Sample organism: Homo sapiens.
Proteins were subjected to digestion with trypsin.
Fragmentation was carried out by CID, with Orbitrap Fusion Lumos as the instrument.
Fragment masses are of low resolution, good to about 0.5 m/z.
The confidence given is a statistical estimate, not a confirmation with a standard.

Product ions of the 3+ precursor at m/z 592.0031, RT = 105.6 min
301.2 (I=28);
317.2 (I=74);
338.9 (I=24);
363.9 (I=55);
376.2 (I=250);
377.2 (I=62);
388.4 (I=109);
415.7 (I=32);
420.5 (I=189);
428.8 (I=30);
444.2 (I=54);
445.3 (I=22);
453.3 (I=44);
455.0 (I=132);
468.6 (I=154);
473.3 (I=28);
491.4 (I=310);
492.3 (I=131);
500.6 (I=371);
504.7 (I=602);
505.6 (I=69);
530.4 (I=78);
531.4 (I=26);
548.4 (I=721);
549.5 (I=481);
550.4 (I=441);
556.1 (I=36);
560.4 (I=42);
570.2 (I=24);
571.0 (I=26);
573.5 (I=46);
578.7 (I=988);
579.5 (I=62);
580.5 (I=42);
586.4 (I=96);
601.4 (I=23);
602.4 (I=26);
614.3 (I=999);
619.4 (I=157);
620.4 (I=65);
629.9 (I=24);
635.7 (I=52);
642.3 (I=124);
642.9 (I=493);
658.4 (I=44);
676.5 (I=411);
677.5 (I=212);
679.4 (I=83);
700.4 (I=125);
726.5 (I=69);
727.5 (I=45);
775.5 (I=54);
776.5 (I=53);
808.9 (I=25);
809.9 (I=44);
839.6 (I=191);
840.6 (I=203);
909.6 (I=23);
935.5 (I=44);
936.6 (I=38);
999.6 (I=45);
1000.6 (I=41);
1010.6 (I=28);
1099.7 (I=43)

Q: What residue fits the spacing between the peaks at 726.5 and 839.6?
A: The gap is 113.1, which matches leucine or isoleucine (L/I), residue mass 113.1.

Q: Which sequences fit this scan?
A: (+229.16)-TLPNAIC(+57.02)VGAGDK(+229.16)
Reliability: 0.99

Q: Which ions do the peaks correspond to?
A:
376.2 → y_1
377.2 → y_1 13C
388.4 → y_6 2+
420.5 → b_6 2+
468.6 → y_7 2+
473.3 → y_2-H2O
491.4 → y_2
492.3 → y_2 13C
500.6 → b_7 2+
530.4 → y_3-H2O
548.4 → y_3
560.4 → y_9 2+
578.7 → b_9 2+
586.4 → precursor-H2O 3+
601.4 → y_4-H2O
602.4 → y_4-NH3
614.3 → b_10 2+
619.4 → y_4
620.4 → y_4 13C
642.3 → b_11 2+
658.4 → y_5-H2O
676.5 → y_5
677.5 → y_5 13C
726.5 → b_5
775.5 → y_6
839.6 → b_6
935.5 → y_7
999.6 → b_7

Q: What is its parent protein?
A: Dedicator of cytokinesis protein 2 (DOCK2, Q92608), residues 459 to 471.

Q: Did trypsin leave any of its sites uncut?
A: None present.

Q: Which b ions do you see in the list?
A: b5, b6, b7, b9, b10 and b11.